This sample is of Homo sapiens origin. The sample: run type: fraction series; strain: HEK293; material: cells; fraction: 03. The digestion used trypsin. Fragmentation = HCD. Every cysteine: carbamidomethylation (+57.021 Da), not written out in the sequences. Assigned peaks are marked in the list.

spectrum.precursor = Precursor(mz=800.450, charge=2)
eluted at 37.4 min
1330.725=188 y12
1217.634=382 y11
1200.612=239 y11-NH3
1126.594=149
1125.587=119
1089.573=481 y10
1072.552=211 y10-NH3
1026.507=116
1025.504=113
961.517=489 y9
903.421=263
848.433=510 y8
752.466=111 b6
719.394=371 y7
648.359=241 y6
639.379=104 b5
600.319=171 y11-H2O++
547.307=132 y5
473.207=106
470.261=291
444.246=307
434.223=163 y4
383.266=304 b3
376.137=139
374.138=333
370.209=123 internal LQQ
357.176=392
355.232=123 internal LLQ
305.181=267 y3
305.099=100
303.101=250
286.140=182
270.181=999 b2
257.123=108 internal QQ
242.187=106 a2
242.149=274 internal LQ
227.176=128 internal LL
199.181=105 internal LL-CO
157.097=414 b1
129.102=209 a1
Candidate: (carb)-LLLQQLEATLETGK (prob. 99%)
Calculated monoisotopic mass: 1598.8879 Da; Explained intensity: 71%; Cleavages seen: 11 of 13; Protein: N-alpha-acetyltransferase 25, NatB auxiliary subunit (NAA25, Q14CX7); Taxon: Homo sapiens; Neutral mass: 1598.885 Da; Stretches of unproven order: T12-K14